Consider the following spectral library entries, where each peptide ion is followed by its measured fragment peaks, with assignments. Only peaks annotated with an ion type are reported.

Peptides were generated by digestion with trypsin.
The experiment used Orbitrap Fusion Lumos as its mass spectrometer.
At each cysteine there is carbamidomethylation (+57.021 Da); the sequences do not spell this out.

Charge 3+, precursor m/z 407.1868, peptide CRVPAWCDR
[133.042 10] "a1"
[158.092 6] "y1-NH3"
[159.091 83] "imm(W)"
[175.118 37] "y1"
[290.145 9] "y2"
[300.111 16] "b2-NH3"
[310.119 12] "y4-NH3^2"
[317.138 37] "b2"
[388.212 34] "a3"
[416.206 100] "b3"
[433.149 12] "y3-NH3"
[450.176 73] "y3"
[556.302 60] "a5"
[584.295 55] "b5"
[636.255 61] "y4"
[707.292 20] "y5"
How sure: 99%